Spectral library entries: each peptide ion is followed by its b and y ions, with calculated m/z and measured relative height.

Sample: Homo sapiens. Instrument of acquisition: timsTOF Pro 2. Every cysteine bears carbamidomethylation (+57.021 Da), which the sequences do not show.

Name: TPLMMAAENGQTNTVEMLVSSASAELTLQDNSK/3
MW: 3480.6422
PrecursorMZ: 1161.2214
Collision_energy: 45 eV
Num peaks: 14
348.188 96 y3
443.232 56 b4
463.215 86 y4
591.273 96 y5
645.310 32 b6
805.405 100 y7
845.390 94 b8
918.489 81 y8
1016.454 82 b10
1047.532 22 y9
1118.569 38 y10
1144.513 49 b11
1276.638 44 y12
1363.670 38 y13

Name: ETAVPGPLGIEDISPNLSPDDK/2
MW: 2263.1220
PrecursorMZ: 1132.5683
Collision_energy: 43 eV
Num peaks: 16
401.203 40 b4
474.219 100 y4
498.256 44 b5
555.277 66 b6
561.251 56 y5
765.414 20 b8
822.436 22 b9
885.431 42 y8
935.520 23 b10
972.463 65 y9
1085.547 20 y10
1200.574 9 y11
1292.673 37 b13
1379.705 31 b14
1442.701 46 y13
1499.722 65 y14

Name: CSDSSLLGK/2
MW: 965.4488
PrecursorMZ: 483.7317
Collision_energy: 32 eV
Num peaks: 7
317.218 38 y3
363.097 75 b3
430.302 11 y4
604.366 98 y6
650.245 98 b6
719.393 100 y7
806.425 64 y8

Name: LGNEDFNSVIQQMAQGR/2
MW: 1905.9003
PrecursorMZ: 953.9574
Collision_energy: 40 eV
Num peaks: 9
285.156 93 b3
529.225 57 b5
690.335 100 y6
818.394 71 y7
931.478 95 y8
976.437 66 b9
1089.521 69 b10
1217.580 81 b11
1231.621 17 y11

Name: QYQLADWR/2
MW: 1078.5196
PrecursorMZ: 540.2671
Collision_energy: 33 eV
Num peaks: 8
292.129 46 b2
361.198 100 y2
420.188 35 b3
476.225 42 y3
547.262 34 y4
660.346 68 y5
788.405 26 y6
951.468 15 y7

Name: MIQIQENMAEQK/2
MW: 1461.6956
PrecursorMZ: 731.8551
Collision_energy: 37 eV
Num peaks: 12
245.132 70 b2
373.190 58 b3
475.251 100 y4
486.274 48 b4
606.292 17 y5
720.334 18 y6
743.376 45 b6
849.377 34 y7
977.436 43 y8
1059.496 52 b9
1090.520 67 y9
1218.578 19 y10

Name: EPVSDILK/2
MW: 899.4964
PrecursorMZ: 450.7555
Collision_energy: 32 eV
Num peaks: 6
260.197 100 y2
326.171 100 b3
413.203 65 b4
575.340 29 y5
641.314 60 b6
771.461 40 y7

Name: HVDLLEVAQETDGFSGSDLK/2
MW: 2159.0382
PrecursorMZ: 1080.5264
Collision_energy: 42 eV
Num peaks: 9
578.330 63 b5
707.372 100 b6
806.441 14 b7
810.399 58 y8
877.478 51 b8
1134.579 69 b10
1155.516 58 y11
1283.575 34 y12
1354.612 63 y13

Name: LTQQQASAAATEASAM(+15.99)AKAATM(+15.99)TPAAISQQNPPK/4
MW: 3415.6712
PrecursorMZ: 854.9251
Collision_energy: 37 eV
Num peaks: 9
343.198 94 b3
455.261 87 y4
456.251 100 y8^2
599.315 49 b5
757.384 40 b7
970.495 88 b10
994.501 78 y19^2
1109.054 11 y22^2
1310.141 40 b27^2

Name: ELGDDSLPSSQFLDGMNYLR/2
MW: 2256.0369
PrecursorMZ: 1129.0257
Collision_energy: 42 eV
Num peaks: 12
415.182 62 b4
565.309 48 y4
617.241 71 b6
696.350 65 y5
730.325 50 b7
753.371 52 y6
868.398 17 y7
1128.551 100 y9
1129.501 62 b11
1430.673 33 y12
1527.726 36 y13
1561.702 50 b15

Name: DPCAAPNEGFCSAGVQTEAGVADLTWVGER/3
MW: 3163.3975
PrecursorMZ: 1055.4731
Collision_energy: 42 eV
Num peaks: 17
361.183 58 y3
444.155 54 b4
460.251 100 y4
515.192 29 b5
646.331 50 y5
747.378 31 y6
816.405 9 y15^2
975.489 49 y8
1046.526 53 y9
1059.420 40 b10
1145.595 28 y10
1202.616 9 y11
1219.451 21 b11
1273.654 83 y12
1377.520 9 b13
1503.744 9 y14
1533.610 42 b15

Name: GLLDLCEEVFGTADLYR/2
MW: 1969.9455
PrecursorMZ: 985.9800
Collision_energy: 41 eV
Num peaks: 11
451.266 100 y3
512.308 49 b5
566.293 60 y4
795.400 25 y7
801.381 44 b7
942.468 56 y8
1029.492 64 b9
1041.536 73 y9
1170.579 67 y10
1176.561 12 b10
1233.582 27 b11

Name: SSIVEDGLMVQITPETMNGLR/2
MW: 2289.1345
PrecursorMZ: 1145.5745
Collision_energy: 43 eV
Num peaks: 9
801.399 53 b8
917.451 56 y8
932.439 97 b9
1018.499 66 y9
1031.508 52 b10
1131.583 100 y10
1259.641 70 y11
1272.650 16 b12
1373.698 84 b13

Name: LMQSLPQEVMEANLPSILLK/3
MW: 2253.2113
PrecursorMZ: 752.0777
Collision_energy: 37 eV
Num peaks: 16
373.190 69 b3
373.281 47 y3
460.222 41 b4
573.307 48 b5
573.397 70 y5
670.359 51 b6
670.450 100 y6
783.534 83 y7
798.418 45 b7
841.463 85 y15^2
897.577 49 y8
927.460 53 b8
968.614 43 y9
1097.656 10 y10
1228.697 17 y11
1286.612 26 b11